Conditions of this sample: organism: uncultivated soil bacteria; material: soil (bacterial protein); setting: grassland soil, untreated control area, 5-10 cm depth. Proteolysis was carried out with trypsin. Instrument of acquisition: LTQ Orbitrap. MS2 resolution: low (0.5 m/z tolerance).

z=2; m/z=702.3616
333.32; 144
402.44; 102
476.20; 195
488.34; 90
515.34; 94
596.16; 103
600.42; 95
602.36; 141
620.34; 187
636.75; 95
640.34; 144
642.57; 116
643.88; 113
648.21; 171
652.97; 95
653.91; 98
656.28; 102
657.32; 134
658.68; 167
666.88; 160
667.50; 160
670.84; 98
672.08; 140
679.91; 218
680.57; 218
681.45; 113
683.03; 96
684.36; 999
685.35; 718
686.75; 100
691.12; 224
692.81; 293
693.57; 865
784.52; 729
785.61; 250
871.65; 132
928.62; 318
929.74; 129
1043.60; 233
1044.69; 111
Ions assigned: 333.32 -> a4; 402.44 -> y4; 476.20 -> b5; 515.34 -> b6-H2O; 596.16 -> y12^2; 602.36 -> b7-H2O; 620.34 -> b7; 652.97 -> y14^2; 693.57 -> prec-H2O^2; 784.52 -> y8; 785.61 -> y8 M+1; 871.65 -> y9; 928.62 -> y10; 929.74 -> y10 M+1; 1043.60 -> y11; 1044.69 -> y11 M+1
Candidate sequences:
1. VGGFDGSPDAVAAIK, 99%
Calculated monoisotopic mass: 1402.7092 Da | Matched intensity: 44% | Order taken from the database: P8-V11, A12-K15